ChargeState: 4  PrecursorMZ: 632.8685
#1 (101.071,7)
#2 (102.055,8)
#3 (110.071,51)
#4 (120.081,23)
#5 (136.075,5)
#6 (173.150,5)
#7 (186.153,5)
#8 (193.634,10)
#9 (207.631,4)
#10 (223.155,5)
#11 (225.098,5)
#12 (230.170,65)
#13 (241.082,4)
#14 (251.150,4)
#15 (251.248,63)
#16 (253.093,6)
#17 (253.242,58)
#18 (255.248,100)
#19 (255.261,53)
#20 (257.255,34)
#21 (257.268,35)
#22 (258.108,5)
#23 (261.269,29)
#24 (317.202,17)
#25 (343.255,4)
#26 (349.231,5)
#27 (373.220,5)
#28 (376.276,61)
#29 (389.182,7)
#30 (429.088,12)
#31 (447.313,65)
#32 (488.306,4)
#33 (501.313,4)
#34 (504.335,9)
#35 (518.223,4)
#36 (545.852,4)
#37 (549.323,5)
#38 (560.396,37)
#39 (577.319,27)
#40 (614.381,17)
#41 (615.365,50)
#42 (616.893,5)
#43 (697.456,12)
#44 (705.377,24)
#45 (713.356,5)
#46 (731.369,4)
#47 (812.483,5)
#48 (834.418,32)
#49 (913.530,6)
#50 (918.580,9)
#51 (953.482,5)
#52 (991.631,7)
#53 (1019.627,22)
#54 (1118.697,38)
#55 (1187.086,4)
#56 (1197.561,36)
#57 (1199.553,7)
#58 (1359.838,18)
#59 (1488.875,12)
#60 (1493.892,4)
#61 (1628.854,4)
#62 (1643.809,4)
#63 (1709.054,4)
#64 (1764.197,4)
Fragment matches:
imm. Q 101.071
imm. E 102.055
imm. Y 136.075
intact tag 230.170
y3 373.220
b5-18^2+ 501.313
y6-18 713.356
y6 731.369
b4 918.580
a5 991.631
b5 1019.627
b6 1118.697
b8 1359.838
b9 1488.875
Sequence: (+229.16)-K(+229.16)YPATVIQEPLVQTEPTR (90%)
Calculated mass: 2527.4416 Da
Precursor mass error: +1.3 ppm
Measured neutral mass: 2527.445 Da
Order not fixed by the main ion series: K1-A4, I7-Q8, P10-V12, Q13-E15, P16-R18
Probable co-eluting peptide: (+229.16)-SPYQEFTDHLAK(+229.16) (3+, m/z 632.01): y1 376.276, y2 447.313, y3 560.396, b3 577.319, y4 697.456, b4 705.377, y5 812.483, b5 834.418, y6 913.530, b8 1197.561

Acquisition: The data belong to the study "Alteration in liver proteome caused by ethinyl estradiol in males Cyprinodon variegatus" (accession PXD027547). Sample: Cyprinodon variegatus. The sample: run type: fraction series; material: liver; sex: male; TMT mix: 5 ethinyl estradiol 100 ng/L pools and 5 solvent control (DMSO) pools; time: 7 days exposure. The protease here was trypsin. Measurements were performed with LTQ Orbitrap Elite as the instrument.